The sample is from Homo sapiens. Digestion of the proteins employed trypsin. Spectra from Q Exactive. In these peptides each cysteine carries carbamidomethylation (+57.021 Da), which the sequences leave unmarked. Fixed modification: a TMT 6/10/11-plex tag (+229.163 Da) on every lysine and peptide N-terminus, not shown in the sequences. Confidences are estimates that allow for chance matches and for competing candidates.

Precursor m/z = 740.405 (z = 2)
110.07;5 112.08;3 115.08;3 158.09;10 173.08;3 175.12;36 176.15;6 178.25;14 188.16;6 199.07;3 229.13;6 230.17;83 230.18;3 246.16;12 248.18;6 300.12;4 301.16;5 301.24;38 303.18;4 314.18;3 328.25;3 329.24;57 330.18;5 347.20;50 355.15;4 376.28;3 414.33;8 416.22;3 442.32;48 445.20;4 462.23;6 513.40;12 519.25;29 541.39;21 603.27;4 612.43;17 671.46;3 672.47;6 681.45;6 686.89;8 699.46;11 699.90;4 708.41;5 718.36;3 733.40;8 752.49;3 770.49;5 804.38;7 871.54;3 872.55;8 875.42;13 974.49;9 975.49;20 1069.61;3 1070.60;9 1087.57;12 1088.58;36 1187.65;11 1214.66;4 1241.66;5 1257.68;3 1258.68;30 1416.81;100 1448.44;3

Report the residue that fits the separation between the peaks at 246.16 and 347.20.
Measured gap 101.04 versus residue mass 101.05: a match to threonine (T).

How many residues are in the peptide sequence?
Its length is 12 residues.

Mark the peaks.
175.12 y1; 246.16 y2; 347.20 y3; 462.23 y4; 329.24 b1; 442.32 b2; 541.39 b3; 612.43 b4; 699.46 b5; 770.49 b6; 871.54 b7; 229.13 y2-NH3; 330.18 y3-NH3; 445.20 y4-NH3; 804.38 y8-CH4SO; 875.42 y9-CH4SO; 974.49 y10-CH4SO; 1087.57 y11-CH4SO; 681.45 b5-H2O; 752.49 b6-H2O; 1069.61 b9-CH4SO; 301.24 a1; 414.33 a2; 513.40 a3; 671.46 a5; 708.41 precursor-CH4SO²⁺; 230.17 intact tag

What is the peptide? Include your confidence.
VLVASATM[Oxidation]DTAR (secure)

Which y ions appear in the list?
y1, y2, y3 and y4.

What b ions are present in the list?
b1, b2, b3, b4, b5, b6 and b7.

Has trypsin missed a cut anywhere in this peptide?
None.

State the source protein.
Pre-mRNA-splicing factor ATP-dependent RNA helicase DHX16 (DHX16, O60231), residues 548 to 559.